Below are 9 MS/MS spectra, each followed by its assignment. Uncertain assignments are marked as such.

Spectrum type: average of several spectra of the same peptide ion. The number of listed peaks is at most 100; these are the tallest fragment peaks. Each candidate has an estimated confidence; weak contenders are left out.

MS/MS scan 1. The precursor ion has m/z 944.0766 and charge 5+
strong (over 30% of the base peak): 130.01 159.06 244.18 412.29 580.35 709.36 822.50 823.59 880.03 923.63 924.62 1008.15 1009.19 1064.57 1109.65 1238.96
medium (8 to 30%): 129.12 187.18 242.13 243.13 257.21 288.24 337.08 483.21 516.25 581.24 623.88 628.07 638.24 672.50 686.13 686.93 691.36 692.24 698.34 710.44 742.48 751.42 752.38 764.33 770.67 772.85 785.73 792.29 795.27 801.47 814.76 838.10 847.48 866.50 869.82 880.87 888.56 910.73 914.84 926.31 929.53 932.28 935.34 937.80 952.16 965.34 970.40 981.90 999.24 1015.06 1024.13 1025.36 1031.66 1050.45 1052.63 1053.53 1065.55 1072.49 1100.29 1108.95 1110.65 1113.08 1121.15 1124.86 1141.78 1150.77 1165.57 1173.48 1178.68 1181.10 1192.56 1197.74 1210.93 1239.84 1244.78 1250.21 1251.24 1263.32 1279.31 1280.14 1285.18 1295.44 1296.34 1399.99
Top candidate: GKQSN[Deamidated]GLHGDYDVESGLQQLLDGSGLQVKPLGNNSWTLEPAPAPK
How sure: almost certain, 99%
Peaks accounted for:
m/z 129.12: y1-H2O
m/z 159.06: imm. W
m/z 242.13: y5++
m/z 244.18: y2
m/z 412.29: y4
m/z 483.21: y5
m/z 516.25: b5
m/z 580.35: y6
m/z 581.24: y6 isotope
m/z 686.93: b13++
m/z 691.36: y7-H2O
m/z 709.36: y7
m/z 751.42: b14++
m/z 822.50: y8
m/z 823.59: b16++
m/z 880.03: b17++
m/z 910.73: y17++
m/z 923.63: y9
m/z 924.62: y9 isotope
m/z 1008.15: b19++
m/z 1064.57: b20++
m/z 1109.65: y10
m/z 1110.65: y10 isotope
m/z 1121.15: b21++
m/z 1178.68: b22++ or y11-H2O
m/z 1238.96: y24++
m/z 1279.31: b25++
m/z 1295.44: y25++

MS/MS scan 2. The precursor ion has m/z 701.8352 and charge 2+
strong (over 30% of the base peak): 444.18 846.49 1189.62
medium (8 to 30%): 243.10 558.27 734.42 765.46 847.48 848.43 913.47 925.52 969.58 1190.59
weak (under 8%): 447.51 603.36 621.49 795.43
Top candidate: C[Pyro-carbamidomethyl]DANIIVETASAR
How sure: about even, 60%
Peaks accounted for:
m/z 444.18: b4
m/z 621.49: y12-H2O++
m/z 846.49: y8
m/z 847.48: y8 isotope

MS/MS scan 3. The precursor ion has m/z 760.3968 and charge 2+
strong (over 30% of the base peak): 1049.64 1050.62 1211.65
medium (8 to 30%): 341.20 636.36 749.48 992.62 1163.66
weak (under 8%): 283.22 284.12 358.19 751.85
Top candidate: GN[Deamidated]NALGATALAQVYR
How sure: about even, 60%
Next best: GNN[Deamidated]ALGATALAQVYR (less likely, 30%)
The site of the modification is ambiguous.
Peaks accounted for under the best match:
m/z 341.20: b4-NH3
m/z 358.19: b4
m/z 636.36: y5
m/z 749.48: y6
m/z 992.62: y9
m/z 1049.64: y10
m/z 1050.62: y10 isotope

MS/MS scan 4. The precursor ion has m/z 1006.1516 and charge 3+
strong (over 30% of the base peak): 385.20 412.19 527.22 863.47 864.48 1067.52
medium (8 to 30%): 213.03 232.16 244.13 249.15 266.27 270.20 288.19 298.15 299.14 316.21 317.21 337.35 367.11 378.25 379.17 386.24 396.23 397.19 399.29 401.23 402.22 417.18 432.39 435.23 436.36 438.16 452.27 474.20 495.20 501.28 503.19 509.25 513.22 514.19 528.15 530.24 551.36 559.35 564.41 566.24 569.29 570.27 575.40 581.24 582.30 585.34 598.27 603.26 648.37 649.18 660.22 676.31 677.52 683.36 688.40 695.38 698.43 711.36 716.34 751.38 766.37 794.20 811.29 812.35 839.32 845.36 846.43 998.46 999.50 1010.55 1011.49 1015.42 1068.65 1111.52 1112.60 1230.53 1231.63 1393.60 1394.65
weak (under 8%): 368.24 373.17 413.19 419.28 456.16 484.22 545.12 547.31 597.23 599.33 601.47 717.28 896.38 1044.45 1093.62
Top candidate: N[Deamidated]KFPAFTGEL[Label:13C(6)]PNGDQYYGFPAENDAL[Label:13C(6)]K
How sure: highly likely, 95%
Peaks accounted for:
m/z 244.13: b2
m/z 249.15: y2-NH3
m/z 266.27: y2
m/z 337.35: y3
m/z 373.17: b3-H2O
m/z 435.23: y4-NH3
m/z 452.27: y4
m/z 559.35: b5
m/z 566.24: y5
m/z 695.38: y6
m/z 766.37: y7
m/z 812.35: b15++
m/z 846.43: b8-H2O or y8-NH3
m/z 863.47: y8
m/z 1010.55: y9
m/z 1011.49: y9 isotope
m/z 1067.52: y10
m/z 1068.65: y10 isotope
m/z 1112.60: b10
m/z 1230.53: y11
m/z 1231.63: y11 isotope
m/z 1393.60: y12
m/z 1394.65: y12 isotope

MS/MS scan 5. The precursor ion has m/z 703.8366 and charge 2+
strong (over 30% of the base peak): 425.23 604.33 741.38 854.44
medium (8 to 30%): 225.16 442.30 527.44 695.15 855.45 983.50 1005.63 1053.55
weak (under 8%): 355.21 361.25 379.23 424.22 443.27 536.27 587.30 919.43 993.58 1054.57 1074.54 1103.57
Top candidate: Q[Gln->pyro-Glu]LEAQLHDANER
How sure: almost certain, 99%
Peaks accounted for:
m/z 225.16: b2
m/z 425.23: b4
m/z 527.44: y9++
m/z 536.27: b5-NH3
m/z 587.30: y5-NH3
m/z 604.33: y5
m/z 695.15: p-H2O++
m/z 741.38: y6
m/z 854.44: y7
m/z 855.45: y7 isotope
m/z 1053.55: y9
m/z 1054.57: y9 isotope
m/z 1103.57: b10

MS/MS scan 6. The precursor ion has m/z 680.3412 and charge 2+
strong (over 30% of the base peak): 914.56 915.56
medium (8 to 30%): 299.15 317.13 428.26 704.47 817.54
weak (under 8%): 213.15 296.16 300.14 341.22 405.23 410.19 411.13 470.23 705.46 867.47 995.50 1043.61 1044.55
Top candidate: DNSEPLVSLETR
How sure: highly likely, 90%
Peaks accounted for:
m/z 213.15: b2-NH3
m/z 299.15: b3-H2O
m/z 317.13: b3
m/z 405.23: y3
m/z 428.26: b4-H2O
m/z 704.47: y6
m/z 705.46: y6 isotope
m/z 817.54: y7
m/z 914.56: y8
m/z 915.56: y8 isotope
m/z 1043.61: y9
m/z 1044.55: y9 isotope

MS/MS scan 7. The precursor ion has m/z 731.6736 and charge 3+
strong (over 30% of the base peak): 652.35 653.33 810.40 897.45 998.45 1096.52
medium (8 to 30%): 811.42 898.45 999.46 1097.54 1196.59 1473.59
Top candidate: AN[Deamidated]AVLLHSC[Carbamidomethyl]EVTSGTPGC[Carbamidomethyl]YR
How sure: highly likely, 90%
Peaks accounted for:
m/z 652.35: y5
m/z 653.33: y5 isotope
m/z 810.40: y7
m/z 811.42: y7 isotope
m/z 897.45: y8
m/z 898.45: y8 isotope
m/z 998.45: y9
m/z 999.46: y9 isotope
m/z 1096.52: b10
m/z 1473.59: y13

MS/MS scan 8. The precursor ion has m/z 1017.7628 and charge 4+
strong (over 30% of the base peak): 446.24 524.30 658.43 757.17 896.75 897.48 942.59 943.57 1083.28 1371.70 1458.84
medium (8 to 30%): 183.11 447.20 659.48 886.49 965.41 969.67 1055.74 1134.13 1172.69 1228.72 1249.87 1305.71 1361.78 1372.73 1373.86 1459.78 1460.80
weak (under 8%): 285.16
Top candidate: ISEETHHALTELSTN[Deamidated]AGYPITETLSGSGDLGQVLVDAIK
How sure: highly likely, 90%
Peaks accounted for:
m/z 183.11: b2-H2O
m/z 446.24: y4
m/z 658.43: y6
m/z 896.75: b17++
m/z 942.59: y9
m/z 943.57: y9 isotope
m/z 969.67: b18-H2O++
m/z 1055.74: y10
m/z 1083.28: b20++
m/z 1134.13: b21++
m/z 1305.71: b24++
m/z 1361.78: b12
m/z 1371.70: y14
m/z 1372.73: y14 isotope
m/z 1458.84: y15
m/z 1459.78: y15 isotope

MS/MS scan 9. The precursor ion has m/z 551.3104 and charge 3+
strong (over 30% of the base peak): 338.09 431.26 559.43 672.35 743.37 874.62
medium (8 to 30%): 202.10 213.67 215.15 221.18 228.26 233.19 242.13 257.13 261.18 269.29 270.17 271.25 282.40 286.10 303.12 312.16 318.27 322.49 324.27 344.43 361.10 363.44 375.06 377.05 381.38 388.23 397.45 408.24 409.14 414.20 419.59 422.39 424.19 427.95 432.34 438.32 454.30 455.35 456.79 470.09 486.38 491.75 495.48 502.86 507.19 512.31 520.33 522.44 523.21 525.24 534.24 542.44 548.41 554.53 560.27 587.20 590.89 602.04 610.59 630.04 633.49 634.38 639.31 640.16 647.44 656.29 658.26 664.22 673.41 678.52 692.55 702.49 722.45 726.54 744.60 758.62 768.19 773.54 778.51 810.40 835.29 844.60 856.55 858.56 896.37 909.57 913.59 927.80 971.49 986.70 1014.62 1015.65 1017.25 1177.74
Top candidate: LTFLYTGLALQQQR
How sure: almost certain, 99%
Peaks accounted for:
m/z 215.15: b2
m/z 303.12: y2
m/z 414.20: y3-NH3
m/z 431.26: y3
m/z 432.34: y3 isotope
m/z 559.43: y4
m/z 560.27: y4 isotope
m/z 672.35: y5
m/z 673.41: y5 isotope
m/z 743.37: y6
m/z 856.55: y7
m/z 909.57: b8
m/z 913.59: y8
m/z 1014.62: y9
m/z 1177.74: y10

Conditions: The sample was prepared from Escherichia coli. MS/MS fragmentation: HCD. Fragment masses are of low resolution, good to about 0.5 m/z.